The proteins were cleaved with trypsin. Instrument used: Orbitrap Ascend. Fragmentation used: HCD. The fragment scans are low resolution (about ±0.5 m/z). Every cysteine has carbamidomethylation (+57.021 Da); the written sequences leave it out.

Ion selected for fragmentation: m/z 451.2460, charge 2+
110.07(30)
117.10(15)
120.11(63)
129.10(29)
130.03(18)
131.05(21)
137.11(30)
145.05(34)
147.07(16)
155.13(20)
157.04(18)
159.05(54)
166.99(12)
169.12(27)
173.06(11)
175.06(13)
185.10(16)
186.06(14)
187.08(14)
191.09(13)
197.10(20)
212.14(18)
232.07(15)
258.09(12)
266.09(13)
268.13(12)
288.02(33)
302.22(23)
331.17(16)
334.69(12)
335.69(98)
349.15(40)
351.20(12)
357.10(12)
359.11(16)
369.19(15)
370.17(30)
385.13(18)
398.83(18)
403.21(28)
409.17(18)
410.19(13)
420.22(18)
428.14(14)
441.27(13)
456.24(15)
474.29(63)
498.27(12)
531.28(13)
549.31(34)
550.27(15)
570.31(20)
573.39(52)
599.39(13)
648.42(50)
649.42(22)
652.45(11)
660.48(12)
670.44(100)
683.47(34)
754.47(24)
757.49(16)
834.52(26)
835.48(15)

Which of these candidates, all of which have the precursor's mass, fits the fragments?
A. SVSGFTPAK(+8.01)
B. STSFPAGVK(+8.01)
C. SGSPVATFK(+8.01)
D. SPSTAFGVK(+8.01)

Select C (SGSPVATFK(+8.01)). Ion types: b and y; matched: 4 for A, 3 for B, 11 for C and 4 for D.

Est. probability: 99%
Ions assigned: 117.10 [a2], 120.11 [Imm-F], 137.11 [y1-H2O], 145.05 [b2], 155.13 [y1], 232.07 [b3], 302.22 [y2], 335.69 [y6²⁺], 403.21 [y3], 428.14 [b5], 456.24 [y4-H2O], 474.29 [y4], 573.39 [y5], 652.45 [y6-H2O], 670.44 [y6], 757.49 [y7]